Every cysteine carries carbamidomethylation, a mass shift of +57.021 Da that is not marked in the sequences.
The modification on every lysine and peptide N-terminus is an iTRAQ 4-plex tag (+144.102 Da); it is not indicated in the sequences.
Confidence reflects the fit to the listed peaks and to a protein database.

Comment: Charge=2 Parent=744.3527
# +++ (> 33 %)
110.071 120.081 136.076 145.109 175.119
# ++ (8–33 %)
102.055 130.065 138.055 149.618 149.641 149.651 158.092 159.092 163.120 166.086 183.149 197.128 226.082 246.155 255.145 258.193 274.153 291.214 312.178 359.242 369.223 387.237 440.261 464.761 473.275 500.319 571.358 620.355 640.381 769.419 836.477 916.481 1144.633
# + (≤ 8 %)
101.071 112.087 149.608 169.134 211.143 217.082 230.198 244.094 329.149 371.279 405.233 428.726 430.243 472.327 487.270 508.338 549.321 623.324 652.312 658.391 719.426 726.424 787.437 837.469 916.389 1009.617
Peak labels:
166.086  y(1) +F
329.149  y(2) +Y
274.153  b(1) +E
387.237  b(2) +L
500.319  b(3) +L
571.358  b(4) +A
658.391  b(5) +S
787.437  b(6) +E
916.481  b(7) +E
369.223  b(2)-H2O
640.381  b(5)-H2O
769.419  b(6)-H2O
246.155  a(1)
359.242  a(2)
472.327  a(3)
102.055  imm E
120.081  imm F
136.076  imm Y
145.109  whole tag
Sequence: ELLASEENEYF
Confidence in the match: almost certain, 99%
Competing matches: none
Molecular formula: C64[13C]3H98N13[15N]O24
Theoretical neutral mass: 1486.6949 Da
Error: -2.7 ppm
Intensity explained: 43%
Bonds covered: 9 of 10
Protein: Cilia- and flagella-associated protein 53 (Cfap53, Q9D439)
Taxon: Mus musculus
Specificity: one end was not made by the enzyme
Residues whose order the peaks leave open: N8-E9

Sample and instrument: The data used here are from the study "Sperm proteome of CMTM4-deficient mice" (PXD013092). This one is from Mus musculus. Sample details: material: sperm; itraq mix: Cmtm4 knockout and wild type. The digest was prepared with trypsin. Data were collected on Q Exactive.